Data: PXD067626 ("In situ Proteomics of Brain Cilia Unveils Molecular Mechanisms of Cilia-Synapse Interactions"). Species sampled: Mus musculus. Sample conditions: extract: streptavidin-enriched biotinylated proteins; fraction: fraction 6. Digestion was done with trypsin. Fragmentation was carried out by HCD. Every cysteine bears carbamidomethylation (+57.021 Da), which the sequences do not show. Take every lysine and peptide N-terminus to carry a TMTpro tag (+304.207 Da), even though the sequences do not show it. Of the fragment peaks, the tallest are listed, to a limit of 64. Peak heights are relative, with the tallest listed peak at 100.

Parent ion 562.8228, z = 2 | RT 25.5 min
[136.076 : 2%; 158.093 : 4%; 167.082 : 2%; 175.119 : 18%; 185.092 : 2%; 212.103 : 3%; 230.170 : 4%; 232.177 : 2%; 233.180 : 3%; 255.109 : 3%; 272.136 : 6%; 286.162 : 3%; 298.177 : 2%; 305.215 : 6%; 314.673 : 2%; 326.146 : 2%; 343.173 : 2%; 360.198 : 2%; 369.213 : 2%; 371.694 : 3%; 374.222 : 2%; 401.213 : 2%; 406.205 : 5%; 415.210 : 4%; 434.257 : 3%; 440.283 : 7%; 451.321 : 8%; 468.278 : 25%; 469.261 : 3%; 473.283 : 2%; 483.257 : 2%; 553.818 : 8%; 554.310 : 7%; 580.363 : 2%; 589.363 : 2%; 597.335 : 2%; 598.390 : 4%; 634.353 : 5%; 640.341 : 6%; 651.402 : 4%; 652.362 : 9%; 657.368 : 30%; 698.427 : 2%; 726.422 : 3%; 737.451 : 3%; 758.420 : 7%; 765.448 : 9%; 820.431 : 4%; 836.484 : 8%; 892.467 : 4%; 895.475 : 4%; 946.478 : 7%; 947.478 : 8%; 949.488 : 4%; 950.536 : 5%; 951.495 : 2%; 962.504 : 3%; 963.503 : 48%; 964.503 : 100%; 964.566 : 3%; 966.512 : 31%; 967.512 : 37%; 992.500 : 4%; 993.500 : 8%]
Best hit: YPSLANR (very strong)
Modified residues: only the fixed ones; Calculated monoisotopic mass: 1123.6310 Da; Bond coverage: 5 of 6; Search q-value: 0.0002; Measured neutral mass: 1123.631 Da
Ions assigned: {"175.119": "y1+", "360.198": "y3+", "473.283": "y4+", "657.368": "y6+", "468.278": "b1+", "652.362": "b3+", "765.448": "b4+", "836.484": "b5+", "158.093": "y1-NH3+", "272.136": "y2-NH3+", "343.173": "y3-NH3+", "640.341": "y6-NH3+", "634.353": "b3-H2O+", "440.283": "a1+", "737.451": "a4+", "553.818": "precursor-H2O++", "554.310": "precursor-NH3++", "298.177": "int PSL", "369.213": "int PSLA", "483.257": "int PSLAN", "136.076": "imm Y", "305.215": "intact tag"}